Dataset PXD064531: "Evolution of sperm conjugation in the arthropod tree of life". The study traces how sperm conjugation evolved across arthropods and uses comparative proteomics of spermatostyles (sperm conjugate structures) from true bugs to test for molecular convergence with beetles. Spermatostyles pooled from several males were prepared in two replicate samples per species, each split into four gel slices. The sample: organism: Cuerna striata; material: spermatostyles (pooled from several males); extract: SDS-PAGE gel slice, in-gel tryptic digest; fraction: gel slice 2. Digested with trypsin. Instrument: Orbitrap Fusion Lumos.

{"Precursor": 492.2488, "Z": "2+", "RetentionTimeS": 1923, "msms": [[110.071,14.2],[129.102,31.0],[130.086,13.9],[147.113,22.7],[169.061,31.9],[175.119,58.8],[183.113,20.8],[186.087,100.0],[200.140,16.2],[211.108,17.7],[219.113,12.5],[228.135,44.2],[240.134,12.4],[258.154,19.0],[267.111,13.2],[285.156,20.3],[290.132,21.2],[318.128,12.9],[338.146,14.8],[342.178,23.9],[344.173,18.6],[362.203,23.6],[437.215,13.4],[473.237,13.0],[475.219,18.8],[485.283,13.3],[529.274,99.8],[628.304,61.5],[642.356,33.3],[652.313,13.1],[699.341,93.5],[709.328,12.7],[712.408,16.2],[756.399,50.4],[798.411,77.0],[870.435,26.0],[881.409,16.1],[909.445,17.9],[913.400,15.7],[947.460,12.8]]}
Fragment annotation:
y1 +K	147.113
y3 +SQ	362.203
y5 +HE	628.304
y6 +A	699.341
y7 +V	798.411
b2 +GQ	186.087
b3 +V	285.156
b7	709.328
y1-H2O	129.102
y1-NH3	130.086
y4-H2O	473.237
y8-NH3	909.445
b2-NH3	169.061
internal QV-CO	200.140
internal QV	228.135
internal HE	267.111
internal AHE	338.146
internal VAHE	437.215
H immonium	110.071
Candidate sequences:
#1 GQVAHESQK (prob. 99%)
PTMs: none
Molecular formula: C40H66N14O15
Theoretical neutral mass: 982.4832 Da
Precursor error: -0.2 ppm